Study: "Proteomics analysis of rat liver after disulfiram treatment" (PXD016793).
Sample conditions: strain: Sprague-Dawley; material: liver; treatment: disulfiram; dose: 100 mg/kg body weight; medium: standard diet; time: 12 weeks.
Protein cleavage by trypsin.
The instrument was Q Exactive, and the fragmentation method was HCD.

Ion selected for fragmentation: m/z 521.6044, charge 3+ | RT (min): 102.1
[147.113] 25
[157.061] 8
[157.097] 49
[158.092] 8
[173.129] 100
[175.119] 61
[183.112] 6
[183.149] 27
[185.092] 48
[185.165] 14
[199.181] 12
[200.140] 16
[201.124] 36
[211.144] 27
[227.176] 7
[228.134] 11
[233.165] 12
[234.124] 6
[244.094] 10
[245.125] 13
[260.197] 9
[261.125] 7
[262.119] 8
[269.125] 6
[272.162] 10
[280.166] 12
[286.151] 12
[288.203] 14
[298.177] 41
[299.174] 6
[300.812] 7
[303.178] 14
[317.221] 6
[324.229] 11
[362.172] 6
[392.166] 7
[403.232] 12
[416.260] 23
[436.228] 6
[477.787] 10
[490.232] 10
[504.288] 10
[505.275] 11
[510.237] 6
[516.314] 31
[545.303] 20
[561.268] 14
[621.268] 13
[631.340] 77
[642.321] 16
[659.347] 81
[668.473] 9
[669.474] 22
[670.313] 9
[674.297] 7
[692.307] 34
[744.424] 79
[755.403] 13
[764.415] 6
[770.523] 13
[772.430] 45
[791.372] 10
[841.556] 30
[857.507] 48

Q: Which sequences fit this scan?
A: MPYTQAVINEIQR
Confidence: 99%

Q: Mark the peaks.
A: y1-17 at 158.092, y1 at 175.119, y2-17 at 286.151, y2 at 303.178, int PYT at 362.172, b3 at 392.166, y3 at 416.260, int PYTQ at 490.232, y4 at 545.303, int PYTQA at 561.268, b5 at 621.268, y5-17 at 642.321, y5 at 659.347, b6-18 at 674.297, b6 at 692.307, y6-17 at 755.403, y6 at 772.430, b7 at 791.372
Looks chimeric with: SPLLDIVER (2+, m/z 521.30): b2 at 185.092, b3 at 298.177, y3 at 403.232, y4 at 516.314, y5 at 631.340, y6 at 744.424, y7 at 857.507